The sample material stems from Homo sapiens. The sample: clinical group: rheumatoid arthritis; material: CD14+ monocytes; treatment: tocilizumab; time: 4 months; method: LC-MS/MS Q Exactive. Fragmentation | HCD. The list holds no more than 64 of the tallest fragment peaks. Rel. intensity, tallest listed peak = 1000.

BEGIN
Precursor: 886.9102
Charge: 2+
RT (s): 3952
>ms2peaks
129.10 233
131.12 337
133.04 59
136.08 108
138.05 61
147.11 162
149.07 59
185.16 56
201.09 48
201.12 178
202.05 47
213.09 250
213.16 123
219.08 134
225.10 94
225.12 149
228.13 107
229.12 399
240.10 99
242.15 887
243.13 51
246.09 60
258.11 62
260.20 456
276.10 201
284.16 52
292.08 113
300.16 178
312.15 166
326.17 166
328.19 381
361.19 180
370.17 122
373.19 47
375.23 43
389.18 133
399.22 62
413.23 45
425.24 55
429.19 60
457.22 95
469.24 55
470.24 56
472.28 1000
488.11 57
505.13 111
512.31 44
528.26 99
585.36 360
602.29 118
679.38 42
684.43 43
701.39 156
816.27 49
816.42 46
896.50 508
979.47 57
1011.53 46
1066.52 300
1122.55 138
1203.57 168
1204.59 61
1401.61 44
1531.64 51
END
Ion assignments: 147.11 = y1, 260.20 = y2, 375.23 = y3, 472.28 = y4, 585.36 = y5, 684.43 = y6, 896.50 = y8, 1011.53 = y9, 242.15 = b2, 373.19 = b3, 129.10 = y1-18, 225.12 = b2-17, 312.15 = internal-PDV, 326.17 = internal-LPD, 328.19 = internal-DVL, 425.24 = internal-PDVL, 505.13 = internal-C[Carbamidomethyl]NDD, 133.04 = immonium C(cam)
Proposed sequence: LQMC[Carbamidomethyl]NDDPDVLPDLK [near certain, 99%]
Elemental formula: C74H121N19O27S2
Backbone bonds with an ion: 10 of 14
From protein: 2-oxoglutarate dehydrogenase complex component E1 (OGDH, Q02218)
Looks chimeric with: VELDLHSYDLGIENR, charge 2, m/z 886.94; its peaks: 229.12 = b2, 457.22 = b4, 701.39 = y6, 816.42 = y7, 1066.52 = y9, 1203.57 = y10